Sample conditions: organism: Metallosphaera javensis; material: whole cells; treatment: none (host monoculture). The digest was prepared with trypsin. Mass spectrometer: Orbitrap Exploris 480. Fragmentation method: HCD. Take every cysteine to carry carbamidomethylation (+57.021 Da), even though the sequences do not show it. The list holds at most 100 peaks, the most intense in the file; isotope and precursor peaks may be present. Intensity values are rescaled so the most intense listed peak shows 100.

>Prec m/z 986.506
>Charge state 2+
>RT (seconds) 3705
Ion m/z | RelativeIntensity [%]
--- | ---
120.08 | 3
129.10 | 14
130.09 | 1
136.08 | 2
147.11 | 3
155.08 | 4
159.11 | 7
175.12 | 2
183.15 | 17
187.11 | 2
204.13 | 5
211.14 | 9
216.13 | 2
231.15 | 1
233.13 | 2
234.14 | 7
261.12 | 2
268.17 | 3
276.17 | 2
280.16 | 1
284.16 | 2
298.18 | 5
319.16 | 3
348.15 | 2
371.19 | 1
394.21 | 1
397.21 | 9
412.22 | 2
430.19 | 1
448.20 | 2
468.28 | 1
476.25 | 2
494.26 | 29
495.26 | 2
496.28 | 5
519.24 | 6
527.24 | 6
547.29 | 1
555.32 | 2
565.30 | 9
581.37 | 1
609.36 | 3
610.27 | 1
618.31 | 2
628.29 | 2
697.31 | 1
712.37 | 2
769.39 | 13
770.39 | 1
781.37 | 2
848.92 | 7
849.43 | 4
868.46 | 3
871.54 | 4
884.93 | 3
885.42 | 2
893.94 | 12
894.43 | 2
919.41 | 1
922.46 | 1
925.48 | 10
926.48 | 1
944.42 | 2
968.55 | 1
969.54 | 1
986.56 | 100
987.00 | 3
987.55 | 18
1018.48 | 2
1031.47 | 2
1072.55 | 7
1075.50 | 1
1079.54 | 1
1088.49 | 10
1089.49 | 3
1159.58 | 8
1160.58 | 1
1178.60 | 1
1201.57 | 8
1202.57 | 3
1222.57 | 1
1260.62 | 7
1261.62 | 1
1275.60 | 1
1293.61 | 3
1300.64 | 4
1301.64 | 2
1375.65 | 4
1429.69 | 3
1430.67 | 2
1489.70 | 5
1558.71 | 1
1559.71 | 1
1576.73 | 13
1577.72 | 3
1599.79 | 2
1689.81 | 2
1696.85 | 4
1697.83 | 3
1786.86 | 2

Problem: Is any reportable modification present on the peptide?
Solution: No modification to report.

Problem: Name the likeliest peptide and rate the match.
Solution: {"KFPGLEVLGSYYVAEDGK": 0.99}

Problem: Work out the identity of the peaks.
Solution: imm. F = 120.08, y1-H2O = 129.10, y1-NH3 = 130.09, imm. Y = 136.08, y1 = 147.11, y2-NH3 = 187.11, y2 = 204.13, int PGL = 268.17, b2 = 276.17, y3 = 319.16, y4-H2O = 430.19, y4 = 448.20, int PGLEV = 496.28, y5 = 519.24, int PGLEVL = 609.36, y6 = 618.31, y7 = 781.37, y16 2+ = 848.92, y16 2+ isotope = 849.43, y17 2+ = 922.46, y9 = 1031.47, y10 = 1088.49, y10 isotope = 1089.49, y11 = 1201.57, y11 isotope = 1202.57, y12 = 1300.64, y12 isotope = 1301.64, y13 = 1429.69, y15 = 1599.79, y16 = 1696.85
Probable second peptide in the scan: SVPLSNDTSFGVGFAPYSK (2+, m/z 986.98): y2 = 234.14, b3 = 284.16, y3 = 397.21, y4 = 494.26, y5 = 565.30, y6 = 712.37, y7 = 769.39, y8 = 868.46, y9 = 925.48, y10 = 1072.55, y11 = 1159.58, y12 = 1260.62, y13 = 1375.65, y14 = 1489.70, y15 = 1576.73, y16 = 1689.81, y17 = 1786.86